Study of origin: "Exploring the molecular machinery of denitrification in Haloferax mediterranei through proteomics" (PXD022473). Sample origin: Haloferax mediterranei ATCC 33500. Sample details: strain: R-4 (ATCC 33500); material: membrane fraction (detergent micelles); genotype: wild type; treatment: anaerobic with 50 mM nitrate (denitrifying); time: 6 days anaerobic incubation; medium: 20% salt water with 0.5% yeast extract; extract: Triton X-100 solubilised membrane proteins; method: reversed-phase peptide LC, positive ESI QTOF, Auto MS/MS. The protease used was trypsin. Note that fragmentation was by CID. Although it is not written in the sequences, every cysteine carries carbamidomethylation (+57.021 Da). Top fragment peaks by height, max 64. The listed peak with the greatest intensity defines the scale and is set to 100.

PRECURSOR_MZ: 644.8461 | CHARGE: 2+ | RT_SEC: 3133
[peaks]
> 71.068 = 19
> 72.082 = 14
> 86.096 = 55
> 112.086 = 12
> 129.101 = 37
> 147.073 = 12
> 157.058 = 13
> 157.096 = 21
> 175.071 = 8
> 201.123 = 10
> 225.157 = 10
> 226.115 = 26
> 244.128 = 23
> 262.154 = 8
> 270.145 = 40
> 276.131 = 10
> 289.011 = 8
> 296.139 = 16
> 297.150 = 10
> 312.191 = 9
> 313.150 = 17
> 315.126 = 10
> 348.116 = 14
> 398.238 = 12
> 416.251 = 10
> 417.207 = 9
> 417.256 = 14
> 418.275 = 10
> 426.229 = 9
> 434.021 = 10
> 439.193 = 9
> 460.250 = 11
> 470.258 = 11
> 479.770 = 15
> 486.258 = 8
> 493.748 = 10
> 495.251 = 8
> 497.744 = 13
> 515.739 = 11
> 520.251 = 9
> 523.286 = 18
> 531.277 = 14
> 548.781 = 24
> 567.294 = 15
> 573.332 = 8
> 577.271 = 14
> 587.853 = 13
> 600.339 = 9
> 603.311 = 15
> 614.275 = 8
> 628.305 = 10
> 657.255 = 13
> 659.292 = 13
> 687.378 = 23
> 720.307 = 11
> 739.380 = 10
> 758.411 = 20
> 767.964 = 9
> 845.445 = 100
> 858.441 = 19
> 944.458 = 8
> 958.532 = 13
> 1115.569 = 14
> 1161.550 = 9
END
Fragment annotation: y8 845.45, imm. L/I 86.10, a2 129.10, b3-H2O 226.12, y6 687.38, b3 244.13, b2 157.10, y7 758.41, y10++ 523.29, b4-H2O 313.15, y9++ 479.77, b6 531.28, imm. V 72.08, y11-NH3 1115.57, y9 958.53, imm. R-NH3 112.09, y4 460.25, internal SI 201.12, b5-H2O 426.23, y5 573.33, internal SS 175.07, b10 944.46
Assignment: GVSSISANIDAVR
Assignment confidence: 99%
Formula: C53H93N17O20
Calculated monoisotopic mass: 1287.6783 Da
Precursor error: -0.5 ppm
Explained intensity: 48%
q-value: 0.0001
Protein match: Phosphoenolpyruvate synthase (pps1, I3R2P5)
Organism: Haloferax mediterranei
Neutral mass: 1287.678 Da